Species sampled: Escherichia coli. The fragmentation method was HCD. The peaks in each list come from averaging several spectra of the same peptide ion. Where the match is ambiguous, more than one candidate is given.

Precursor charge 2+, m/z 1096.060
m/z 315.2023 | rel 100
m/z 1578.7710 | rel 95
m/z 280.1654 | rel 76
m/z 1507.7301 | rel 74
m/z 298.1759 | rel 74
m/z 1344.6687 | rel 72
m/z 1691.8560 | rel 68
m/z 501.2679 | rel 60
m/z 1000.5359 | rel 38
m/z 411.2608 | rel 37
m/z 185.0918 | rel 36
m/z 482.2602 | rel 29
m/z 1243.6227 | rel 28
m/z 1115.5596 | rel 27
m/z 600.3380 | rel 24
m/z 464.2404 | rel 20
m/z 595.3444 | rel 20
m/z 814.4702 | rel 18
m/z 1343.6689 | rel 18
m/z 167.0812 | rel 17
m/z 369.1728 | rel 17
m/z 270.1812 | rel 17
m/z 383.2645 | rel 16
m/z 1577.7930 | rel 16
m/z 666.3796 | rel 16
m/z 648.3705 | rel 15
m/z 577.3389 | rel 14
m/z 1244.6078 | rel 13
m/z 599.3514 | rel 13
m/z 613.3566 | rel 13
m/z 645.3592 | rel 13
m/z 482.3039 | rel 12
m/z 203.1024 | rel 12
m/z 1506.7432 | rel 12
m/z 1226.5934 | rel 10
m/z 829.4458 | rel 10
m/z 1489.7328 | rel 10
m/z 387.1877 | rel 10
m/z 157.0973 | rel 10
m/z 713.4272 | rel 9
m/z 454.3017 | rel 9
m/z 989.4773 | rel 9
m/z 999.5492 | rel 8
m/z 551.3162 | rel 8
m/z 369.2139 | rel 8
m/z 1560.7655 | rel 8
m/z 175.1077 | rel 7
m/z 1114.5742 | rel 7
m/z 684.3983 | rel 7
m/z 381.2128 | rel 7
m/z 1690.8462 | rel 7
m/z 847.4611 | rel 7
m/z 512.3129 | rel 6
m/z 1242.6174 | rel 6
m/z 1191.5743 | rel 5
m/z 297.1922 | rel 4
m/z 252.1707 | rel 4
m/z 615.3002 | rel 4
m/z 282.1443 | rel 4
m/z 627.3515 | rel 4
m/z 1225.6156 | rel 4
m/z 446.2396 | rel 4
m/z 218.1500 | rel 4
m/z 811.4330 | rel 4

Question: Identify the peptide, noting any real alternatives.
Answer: TTPSIIAYTQDGETLVGQ[+0.9840]PAK (near certain)

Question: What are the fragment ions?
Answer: 315.2023 y3, 1578.7710 y15, 1507.7301 y14, 298.1759 y3-NH3, 1344.6687 y13, 1691.8560 y16, 501.2679 y5, 1000.5359 y10, 411.2608 internal PSII, 185.0918 b2-H2O, 482.2602 b5-H2O, 1243.6227 y12, 1115.5596 y11, 600.3380 y6, 595.3444 b6-H2O, 814.4702 y8, 369.1728 b4-H2O, 270.1812 internal LVG, 666.3796 b7-H2O, 1244.6078 y12 isotope, 613.3566 b6, 645.3592 internal PSIIAY, 482.3039 internal PSIIA, 203.1024 b2, 1226.5934 y12-NH3, 829.4458 b8-H2O, 1489.7328 y14-H2O, 387.1877 b4, 157.0973 internal VG, 713.4272 y7, 1560.7655 y15-H2O, 175.1077 a2, 684.3983 b7, 1690.8462 b16, 847.4611 b8, 297.1922 y3-H2O, 282.1443 b3-H2O, 1225.6156 y12-H2O, 218.1500 y2